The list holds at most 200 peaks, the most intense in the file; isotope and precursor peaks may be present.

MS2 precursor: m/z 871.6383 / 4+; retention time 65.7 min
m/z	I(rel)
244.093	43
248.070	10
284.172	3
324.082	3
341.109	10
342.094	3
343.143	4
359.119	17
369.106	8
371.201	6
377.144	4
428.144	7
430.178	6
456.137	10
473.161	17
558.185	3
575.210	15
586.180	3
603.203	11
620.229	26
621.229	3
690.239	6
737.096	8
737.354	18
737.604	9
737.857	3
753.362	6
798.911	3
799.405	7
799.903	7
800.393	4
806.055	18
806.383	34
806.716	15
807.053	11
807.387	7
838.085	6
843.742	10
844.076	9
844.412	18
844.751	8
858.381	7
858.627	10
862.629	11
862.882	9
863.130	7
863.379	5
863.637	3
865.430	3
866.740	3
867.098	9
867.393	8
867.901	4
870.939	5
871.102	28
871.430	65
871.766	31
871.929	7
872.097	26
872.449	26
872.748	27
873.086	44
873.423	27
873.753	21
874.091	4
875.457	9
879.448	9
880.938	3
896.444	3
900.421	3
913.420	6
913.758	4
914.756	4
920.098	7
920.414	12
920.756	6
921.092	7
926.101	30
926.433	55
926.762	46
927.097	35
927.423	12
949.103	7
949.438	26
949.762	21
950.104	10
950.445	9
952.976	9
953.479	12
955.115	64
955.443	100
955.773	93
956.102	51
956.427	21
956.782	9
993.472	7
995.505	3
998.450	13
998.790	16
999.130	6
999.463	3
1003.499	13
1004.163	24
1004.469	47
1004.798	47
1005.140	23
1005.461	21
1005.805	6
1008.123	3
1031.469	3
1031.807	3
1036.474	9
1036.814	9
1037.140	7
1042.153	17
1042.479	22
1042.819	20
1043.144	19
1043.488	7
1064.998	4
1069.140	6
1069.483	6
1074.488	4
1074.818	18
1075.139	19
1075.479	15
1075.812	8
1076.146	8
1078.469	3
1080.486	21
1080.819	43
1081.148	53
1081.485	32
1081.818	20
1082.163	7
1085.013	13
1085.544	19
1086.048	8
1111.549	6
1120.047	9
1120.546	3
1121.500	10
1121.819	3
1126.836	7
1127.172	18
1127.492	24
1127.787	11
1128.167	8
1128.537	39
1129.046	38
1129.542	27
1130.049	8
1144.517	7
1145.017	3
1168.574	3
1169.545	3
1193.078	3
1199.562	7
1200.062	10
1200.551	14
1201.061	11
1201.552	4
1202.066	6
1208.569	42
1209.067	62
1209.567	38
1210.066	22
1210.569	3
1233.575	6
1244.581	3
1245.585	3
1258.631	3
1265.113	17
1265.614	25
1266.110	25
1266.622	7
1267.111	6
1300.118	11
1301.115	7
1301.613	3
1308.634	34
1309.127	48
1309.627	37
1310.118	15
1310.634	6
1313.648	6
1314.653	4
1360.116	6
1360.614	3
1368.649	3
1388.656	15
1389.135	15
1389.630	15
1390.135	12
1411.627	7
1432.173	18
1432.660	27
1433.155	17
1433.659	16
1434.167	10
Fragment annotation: 955.443 (y23+++ isotope); 955.773 (y23+++ 2nd isotope); 955.115 (y23+++); 1209.067 (y19++ isotope); 926.433 (y22+++ isotope); 1081.148 (y26+++ 2nd isotope); 956.102 (y23+++ 3rd isotope); 1309.127 (y21++ isotope); 926.762 (y22+++ 2nd isotope); 244.093 (b2+); 1080.819 (y26+++ isotope); 1208.569 (y19++); 1128.537 (y18++); 1129.046 (y18++ isotope); 1209.567 (y19++ 2nd isotope); 1309.627 (y21++ 2nd isotope); 927.097 (y22+++ 3rd isotope); 806.383 (y19+++ isotope); 1308.634 (y21++); 1081.485 (y26+++ 3rd isotope); 926.101 (y22+++); 1129.542 (y18++ 2nd isotope); 620.229 (b5+); 1265.614 (y20++ isotope); 1266.110 (y20++ 2nd isotope); 1210.066 (y19++ 3rd isotope); 1042.479 (y25+++ isotope); 1080.486 (y26+++); 1042.819 (y25+++ 2nd isotope); 1043.144 (y25+++ 3rd isotope); 844.412 (y20+++ 2nd isotope); 806.055 (y19+++); 1432.173 (y23++); 1265.113 (y20++); 473.161 (b4+); 1042.153 (y25+++); 359.119 (b3+); 806.716 (y19+++ 2nd isotope); 1388.656 (y22++); 1310.118 (y21++ 3rd isotope); 1003.499 (y16++); 953.479 (y15++ isotope); 603.203 (b5-NH3+); 807.053 (y19+++ 3rd isotope); 1300.118 (y21-NH3++); 456.137 (b4-NH3+); 843.742 (y20+++); 248.070 (int. SC[Carbamidomethyl]); 341.109 (b3-H2O+); 1200.062 (y19-H2O++ isotope); 844.076 (y20+++ isotope); 879.448 (y14++); 1120.047 (y18-NH3++); 952.976 (y15++); 844.751 (y20+++ 3rd isotope); 1130.049 (y18++ 3rd isotope); 1266.622 (y20++ 3rd isotope); 1199.562 (y19-H2O++); 371.201 (y3+); 690.239 (b6-NH3+); 377.144 (int. DNF); 1120.546 (y18-NH3++ isotope); 621.229 (b5+ isotope); 342.094 (b3-NH3+); 896.444 (y7+); 284.172 (y2+)
What it could be:
- NEDNFSC[Carbamidomethyl]SLC[Carbamidomethyl]SYTFAYRTQLERHMTSHK at M+1, probability 90%
Calculated mass: 3481.5238 Da
Matched intensity: 53%
Backbone bonds with an ion: 15 of 27
Protein match: Zinc finger E-box-binding homeobox 1 (ZEB1, P37275)
Species: Homo sapiens
Precursor neutral mass: 3482.524 Da (M+1 peak)
Order not fixed by the main ion series: N1-E2, S11-Y12, A15-E21, R22-T25, H27-K28

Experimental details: Taxon: Homo sapiens. Conditions of this sample: strain: U2OS; treatment: hydroxyurea; time: 24 h; extract: His10-SUMO-2 conjugate purification (denaturing). The protease used was trypsin. The peptide ions were fragmented by HCD.